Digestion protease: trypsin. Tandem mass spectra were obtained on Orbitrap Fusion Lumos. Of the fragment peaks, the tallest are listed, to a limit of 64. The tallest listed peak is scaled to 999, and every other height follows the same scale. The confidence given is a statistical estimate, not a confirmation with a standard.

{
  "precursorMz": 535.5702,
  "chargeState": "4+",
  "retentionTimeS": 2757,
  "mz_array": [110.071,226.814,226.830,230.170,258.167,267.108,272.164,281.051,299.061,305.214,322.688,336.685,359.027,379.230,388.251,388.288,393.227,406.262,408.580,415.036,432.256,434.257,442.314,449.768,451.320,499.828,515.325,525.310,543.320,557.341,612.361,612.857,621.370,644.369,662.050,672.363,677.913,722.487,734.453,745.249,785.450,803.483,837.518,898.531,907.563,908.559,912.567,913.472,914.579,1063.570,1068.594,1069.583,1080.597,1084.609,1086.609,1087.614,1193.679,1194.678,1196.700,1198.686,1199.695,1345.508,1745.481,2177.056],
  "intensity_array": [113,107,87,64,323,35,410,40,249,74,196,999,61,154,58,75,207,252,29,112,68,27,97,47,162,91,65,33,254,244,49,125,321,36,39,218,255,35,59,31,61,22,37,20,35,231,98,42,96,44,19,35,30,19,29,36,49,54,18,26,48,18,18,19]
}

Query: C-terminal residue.
Lysine, i.e. K.

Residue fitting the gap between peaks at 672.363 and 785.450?
A residue mass of 113.084, that of leucine or isoleucine (L/I), matches the observed gap of 113.087.

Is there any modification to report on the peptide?
Yes, this peptide carries a TMTpro tag on the N-terminus, a TMTpro tag on K9 and a TMTpro tag on K10.

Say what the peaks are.
451.320 = y_1, 442.314 = y_2 2+, 499.828 = y_3 2+, 557.341 = y_4 2+, 621.370 = y_5 2+, 677.913 = y_6 2+, 734.453 = y_7 2+, 434.257 = y_9 4+, 406.262 = b_1, 543.320 = b_2, 272.164 = b_2 2+, 672.363 = b_3, 336.685 = b_3 2+, 785.450 = b_4, 393.227 = b_4 2+, 898.531 = b_5, 449.768 = b_5 2+, 612.361 = y_5-H2O 2+, 612.857 = y_5-NH3 2+, 525.310 = b_2-H2O, 515.325 = a_2, 644.369 = a_3, 267.108 = int HE, 110.071 = immonium H, 305.214 = whole tag

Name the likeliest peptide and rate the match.
- [TMTpro]-THEILQDDK[TMTpro]K[TMTpro] (confidence 99%)